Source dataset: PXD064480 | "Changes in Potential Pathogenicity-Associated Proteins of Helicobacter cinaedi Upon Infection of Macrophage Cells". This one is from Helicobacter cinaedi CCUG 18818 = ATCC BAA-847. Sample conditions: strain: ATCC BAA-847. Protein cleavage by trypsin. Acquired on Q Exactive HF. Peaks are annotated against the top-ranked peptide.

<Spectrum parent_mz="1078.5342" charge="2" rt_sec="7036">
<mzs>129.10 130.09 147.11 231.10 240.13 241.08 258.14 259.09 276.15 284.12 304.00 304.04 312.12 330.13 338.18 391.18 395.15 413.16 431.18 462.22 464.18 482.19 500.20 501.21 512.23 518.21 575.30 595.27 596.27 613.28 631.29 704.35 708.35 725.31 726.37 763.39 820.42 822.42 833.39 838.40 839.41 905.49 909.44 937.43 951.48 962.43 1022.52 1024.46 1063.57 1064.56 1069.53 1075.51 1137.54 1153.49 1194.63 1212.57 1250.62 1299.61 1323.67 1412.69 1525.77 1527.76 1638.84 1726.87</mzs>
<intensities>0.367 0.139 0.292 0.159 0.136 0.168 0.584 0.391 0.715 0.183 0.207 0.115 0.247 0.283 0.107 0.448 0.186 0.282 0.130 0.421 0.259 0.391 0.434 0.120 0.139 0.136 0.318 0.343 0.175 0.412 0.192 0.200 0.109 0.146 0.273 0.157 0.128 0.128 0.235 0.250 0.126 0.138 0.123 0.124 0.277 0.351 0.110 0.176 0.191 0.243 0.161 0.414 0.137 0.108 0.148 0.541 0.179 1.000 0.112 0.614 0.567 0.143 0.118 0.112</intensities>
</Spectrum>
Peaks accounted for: 147.11 y1, 276.15 y2, 391.18 y3, 462.22 y4, 575.30 y5, 704.35 y6, 833.39 y7, 962.43 y8, 1075.51 y9, 1212.57 y10, 1299.61 y11, 1412.69 y12, 1525.77 y13, 763.39 y13++, 259.09 b2, 330.13 b3, 431.18 b4, 518.21 b5, 631.29 b6, 1194.63 b11, 1323.67 b12, 129.10 y1-H2O, 130.09 y1-NH3, 258.14 y2-H2O, 241.08 b2-H2O, 312.12 b3-H2O, 500.20 b5-H2O, 613.28 b6-H2O, 726.37 b7-H2O, 231.10 a2, 1069.53 p-H2O++, 338.18 int. LSH
Peptide: EEATSILLSHLEEELADEK 0.99
Precursor error: +0.3 ppm
Taxon: Helicobacter cinaedi
Neutral mass: 2155.054 Da
Stretches of unproven order: none